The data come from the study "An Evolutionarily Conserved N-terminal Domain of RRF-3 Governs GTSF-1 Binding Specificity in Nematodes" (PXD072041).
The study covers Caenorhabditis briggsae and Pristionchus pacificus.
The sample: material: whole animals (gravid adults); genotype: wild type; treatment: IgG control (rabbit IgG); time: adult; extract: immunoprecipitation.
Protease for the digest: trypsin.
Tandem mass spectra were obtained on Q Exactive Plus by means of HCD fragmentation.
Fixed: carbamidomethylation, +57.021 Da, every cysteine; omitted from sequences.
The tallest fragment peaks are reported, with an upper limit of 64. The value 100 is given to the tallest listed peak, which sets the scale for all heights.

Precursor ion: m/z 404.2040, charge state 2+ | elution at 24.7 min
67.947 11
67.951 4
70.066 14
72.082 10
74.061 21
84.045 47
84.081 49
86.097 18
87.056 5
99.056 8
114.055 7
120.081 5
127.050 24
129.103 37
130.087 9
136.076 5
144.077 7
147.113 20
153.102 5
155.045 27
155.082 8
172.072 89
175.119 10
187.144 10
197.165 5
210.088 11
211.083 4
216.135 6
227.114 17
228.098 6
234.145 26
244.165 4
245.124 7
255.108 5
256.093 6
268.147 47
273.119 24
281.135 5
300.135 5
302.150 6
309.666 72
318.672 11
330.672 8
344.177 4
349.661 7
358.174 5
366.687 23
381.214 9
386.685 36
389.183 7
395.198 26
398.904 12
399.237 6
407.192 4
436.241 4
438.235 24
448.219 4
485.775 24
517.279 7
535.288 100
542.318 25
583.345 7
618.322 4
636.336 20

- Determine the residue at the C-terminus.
  Lysine, written K.

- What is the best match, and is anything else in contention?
    GNTPGFSK, probability 99%

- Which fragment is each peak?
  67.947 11 unknown
67.951 4 unknown
70.066 14 imm P
72.082 10 unknown
74.061 21 imm T
84.045 47 unknown
84.081 49 imm K-NH3
86.097 18 unknown
87.056 5 imm N
99.056 8 unknown
114.055 7 unknown
120.081 5 imm F
127.050 24 unknown
129.103 37 y1-H2O
130.087 9 y1-NH3
136.076 5 unknown
144.077 7 a2
147.113 20 y1
153.102 5 unknown
155.045 27 b2-NH3
155.082 8 internal-PG
172.072 89 b2
175.119 10 unknown
187.144 10 unknown
197.165 5 unknown
210.088 11 unknown
211.083 4 unknown
216.135 6 y2-H2O
227.114 17 unknown
228.098 6 unknown
234.145 26 y2
244.165 4 unknown
245.124 7 a3
255.108 5 b3-H2O
256.093 6 b3-NH3
268.147 47 y5 2+
273.119 24 b3
281.135 5 unknown
300.135 5 unknown
302.150 6 internal-PGF
309.666 72 y6-H2O 2+
318.672 11 y6 2+
330.672 8 unknown
344.177 4 unknown
349.661 7 unknown
358.174 5 unknown
366.687 23 y7-H2O 2+
381.214 9 y3
386.685 36 unknown
389.183 7 internal-PGFS
395.198 26 prec-H2O 2+
398.904 12 unknown
399.237 6 unknown
407.192 4 unknown
436.241 4 unknown
438.235 24 y4
448.219 4 unknown
485.775 24 unknown
517.279 7 y5-H2O
535.288 100 y5
542.318 25 unknown
583.345 7 unknown
618.322 4 y6-H2O
636.336 20 y6

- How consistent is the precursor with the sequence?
  Calculated m/z 404.2034 implies an error of +1.5 ppm.

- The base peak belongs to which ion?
  Ion y5 is the peak at m/z 535.288: the last 5 residues (PGFSK), charge 1+.

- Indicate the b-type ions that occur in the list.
  b2 and b3.